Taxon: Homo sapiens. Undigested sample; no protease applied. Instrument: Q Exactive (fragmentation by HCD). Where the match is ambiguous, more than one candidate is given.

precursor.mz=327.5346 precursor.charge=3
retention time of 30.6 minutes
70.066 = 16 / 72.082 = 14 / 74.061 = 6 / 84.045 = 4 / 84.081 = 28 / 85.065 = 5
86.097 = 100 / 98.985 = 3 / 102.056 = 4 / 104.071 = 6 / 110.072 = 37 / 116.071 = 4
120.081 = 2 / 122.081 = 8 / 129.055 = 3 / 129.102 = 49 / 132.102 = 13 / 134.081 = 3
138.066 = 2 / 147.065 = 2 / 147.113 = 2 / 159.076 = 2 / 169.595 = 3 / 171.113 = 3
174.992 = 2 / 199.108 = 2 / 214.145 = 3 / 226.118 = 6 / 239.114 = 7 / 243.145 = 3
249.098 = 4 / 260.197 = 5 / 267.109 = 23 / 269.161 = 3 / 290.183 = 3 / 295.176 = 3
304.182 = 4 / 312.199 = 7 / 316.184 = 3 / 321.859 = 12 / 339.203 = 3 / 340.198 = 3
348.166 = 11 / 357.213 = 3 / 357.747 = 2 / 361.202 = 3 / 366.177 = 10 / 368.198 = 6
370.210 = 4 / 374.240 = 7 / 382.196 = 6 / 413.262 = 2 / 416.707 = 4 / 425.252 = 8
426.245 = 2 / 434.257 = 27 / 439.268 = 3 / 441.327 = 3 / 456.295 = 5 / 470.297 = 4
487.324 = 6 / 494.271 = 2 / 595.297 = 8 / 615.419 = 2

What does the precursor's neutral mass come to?
979.582 Da; that is (m/z − 1.00728) times 3.

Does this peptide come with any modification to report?
No reportable modification.

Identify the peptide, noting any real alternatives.
HEVKLNKL (0.99)

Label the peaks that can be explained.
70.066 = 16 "none" / 72.082 = 14 "V immonium" / 74.061 = 6 "none" / 84.045 = 4 "E-H2O immonium" / 84.081 = 28 "K-NH3 immonium" / 85.065 = 5 "none"
86.097 = 100 "L/I immonium" / 98.985 = 3 "none" / 102.056 = 4 "E immonium" / 104.071 = 6 "none" / 110.072 = 37 "H immonium" / 116.071 = 4 "none"
120.081 = 2 "none" / 122.081 = 8 "none" / 129.055 = 3 "none" / 129.102 = 49 "none" / 132.102 = 13 "y1" / 134.081 = 3 "none"
138.066 = 2 "none" / 147.065 = 2 "none" / 147.113 = 2 "none" / 159.076 = 2 "none" / 169.595 = 3 "none" / 171.113 = 3 "none"
174.992 = 2 "none" / 199.108 = 2 "none" / 214.145 = 3 "none" / 226.118 = 6 "none" / 239.114 = 7 "a2" / 243.145 = 3 "internal NK"
249.098 = 4 "b2-H2O" / 260.197 = 5 "y2" / 267.109 = 23 "b2" / 269.161 = 3 "none" / 290.183 = 3 "none" / 295.176 = 3 "b5-H2O^2"
304.182 = 4 "b5^2" / 312.199 = 7 "none" / 316.184 = 3 "none" / 321.859 = 12 "precursor-NH3^3" / 339.203 = 3 "none" / 340.198 = 3 "none"
348.166 = 11 "b3-H2O" / 357.213 = 3 "y3-NH3" / 357.747 = 2 "y6^2" / 361.202 = 3 "b6^2" / 366.177 = 10 "b3" / 368.198 = 6 "none"
370.210 = 4 "none" / 374.240 = 7 "y3" / 382.196 = 6 "none" / 413.262 = 2 "y7-H2O^2" / 416.707 = 4 "none" / 425.252 = 8 "b7^2"
426.245 = 2 "none" / 434.257 = 27 "none" / 439.268 = 3 "none" / 441.327 = 3 "none" / 456.295 = 5 "none" / 470.297 = 4 "y4-NH3"
487.324 = 6 "y4" / 494.271 = 2 "b4" / 595.297 = 8 "none" / 615.419 = 2 "y5"

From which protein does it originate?
V-type proton ATPase subunit d 1 (ATP6V0D1, P61421), residues 297 to 304.

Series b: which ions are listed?
b2, b3, b4, b5, b6 and b7.